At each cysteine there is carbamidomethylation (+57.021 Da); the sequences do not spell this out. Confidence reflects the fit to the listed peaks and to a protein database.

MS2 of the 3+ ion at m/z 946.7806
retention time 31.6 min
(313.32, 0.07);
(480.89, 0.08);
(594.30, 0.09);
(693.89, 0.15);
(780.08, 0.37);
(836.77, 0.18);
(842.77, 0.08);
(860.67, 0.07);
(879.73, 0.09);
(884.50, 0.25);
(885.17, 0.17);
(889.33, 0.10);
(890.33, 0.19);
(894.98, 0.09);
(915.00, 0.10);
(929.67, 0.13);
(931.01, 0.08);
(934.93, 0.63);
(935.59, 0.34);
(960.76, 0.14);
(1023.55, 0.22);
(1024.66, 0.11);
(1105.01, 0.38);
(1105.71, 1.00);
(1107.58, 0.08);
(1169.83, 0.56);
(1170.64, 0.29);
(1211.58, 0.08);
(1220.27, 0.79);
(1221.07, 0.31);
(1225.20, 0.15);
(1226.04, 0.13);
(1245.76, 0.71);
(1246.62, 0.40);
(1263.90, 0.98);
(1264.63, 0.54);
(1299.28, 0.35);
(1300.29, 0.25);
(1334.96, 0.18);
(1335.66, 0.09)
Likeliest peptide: GLAASTEYNFILATHCEPETETVER [probable]
Formula: C122H188N32O44S
Error: +0.8 ppm
Share of listed intensity explained: 43%
Neutral mass: 2837.320 Da
Peak labels: y21++ at 1263.90, y20++ at 1220.27, y19++ at 1169.83, y18++ at 1105.01, y13++ at 780.08, y22++ at 1299.28, y17++ at 1023.55, y23+++ or b9-NH3+ at 890.33, y23++ at 1334.96, y14++ or y21-H2O+++ at 836.77, y11++ at 693.89, b9-H2O+ at 889.33, y21+++ at 842.77, b17-H2O++ at 931.01, y8++ at 480.89, b4+ at 313.32

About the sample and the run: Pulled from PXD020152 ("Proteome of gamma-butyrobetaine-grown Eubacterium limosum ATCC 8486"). In terms of species, the sample is from Eubacterium limosum. Sample details: strain: ATCC 8486; genome: CP019962.1; material: cells; treatment: gamma-butyrobetaine as growth substrate; dose: 50 mM; medium: defined anaerobic low salt medium. For digestion, trypsin was used. Spectrometer: Orbitrap Fusion. MS2 resolution: low (0.5 m/z tolerance).